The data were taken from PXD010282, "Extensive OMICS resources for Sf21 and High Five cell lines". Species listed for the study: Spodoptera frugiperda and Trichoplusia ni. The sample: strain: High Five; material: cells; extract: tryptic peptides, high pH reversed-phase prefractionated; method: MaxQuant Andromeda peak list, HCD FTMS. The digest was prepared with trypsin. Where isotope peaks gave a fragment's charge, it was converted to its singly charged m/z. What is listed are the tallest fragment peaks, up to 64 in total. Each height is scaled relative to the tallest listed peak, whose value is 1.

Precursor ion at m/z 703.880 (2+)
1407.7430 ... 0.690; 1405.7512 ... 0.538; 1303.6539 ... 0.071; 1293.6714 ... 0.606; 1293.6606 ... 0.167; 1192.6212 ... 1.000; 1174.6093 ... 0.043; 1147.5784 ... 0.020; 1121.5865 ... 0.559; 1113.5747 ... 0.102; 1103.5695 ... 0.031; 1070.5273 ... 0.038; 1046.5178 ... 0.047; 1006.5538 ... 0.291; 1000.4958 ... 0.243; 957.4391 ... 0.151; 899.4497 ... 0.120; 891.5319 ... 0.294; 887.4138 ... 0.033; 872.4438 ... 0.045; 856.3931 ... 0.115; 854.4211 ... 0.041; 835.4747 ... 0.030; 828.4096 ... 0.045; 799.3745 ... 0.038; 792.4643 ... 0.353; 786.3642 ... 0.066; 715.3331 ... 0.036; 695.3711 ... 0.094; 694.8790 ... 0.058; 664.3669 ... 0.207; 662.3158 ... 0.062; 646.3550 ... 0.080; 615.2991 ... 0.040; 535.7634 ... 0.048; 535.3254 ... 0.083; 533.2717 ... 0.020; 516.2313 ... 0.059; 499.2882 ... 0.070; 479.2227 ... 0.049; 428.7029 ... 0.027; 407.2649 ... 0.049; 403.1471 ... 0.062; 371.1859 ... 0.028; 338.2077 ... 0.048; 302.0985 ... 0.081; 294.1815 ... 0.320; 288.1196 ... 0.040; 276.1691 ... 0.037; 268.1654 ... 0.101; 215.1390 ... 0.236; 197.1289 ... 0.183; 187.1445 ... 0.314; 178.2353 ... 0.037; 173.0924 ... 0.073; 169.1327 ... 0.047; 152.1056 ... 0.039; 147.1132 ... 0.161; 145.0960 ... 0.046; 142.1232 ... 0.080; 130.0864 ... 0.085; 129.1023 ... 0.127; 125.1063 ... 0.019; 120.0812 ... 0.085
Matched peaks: 147.1132 = y1 +K, 294.1815 = y2 +F, 407.2649 = y3 +I, 535.3254 = y4 +Q, 664.3669 = y5 +E, 792.4643 = y6 +K, 891.5319 = y7 +V, 1006.5538 = y8 +D, 1121.5865 = y9 +D, 1192.6212 = y10 +A, 1293.6714 = y11 +T, 215.1390 = b2 +LT, 516.2313 = b5 +ADD, 615.2991 = b6 +V, 872.4438 = b8 +KE, 1000.4958 = b9 +Q, 1113.5747 = b10 +I, 129.1023 = y1-H2O, 130.0864 = y1-NH3, 276.1691 = y2-H2O, 646.3550 = y5-H2O, 1103.5695 = y9-H2O, 1174.6093 = y10-H2O, 197.1289 = b2-H2O, 268.1654 = b3-H2O, 854.4211 = b8-H2O, 187.1445 = a2, 694.8790 = precursor-H2O^2, 695.3711 = precursor-NH3^2, 145.0960 = internal-TA-CO, 173.0924 = internal-TA, 288.1196 = internal-TAD, 302.0985 = internal-ADD, 403.1471 = internal-TADD, 499.2882 = internal-KEQI, 120.0812 = imm. F
Candidates:
* LTADDVKEQIFK - 99%
Molecular formula: C63H103N15O21
Monoisotopic mass: 1405.7453 Da
Matched intensity: 70%
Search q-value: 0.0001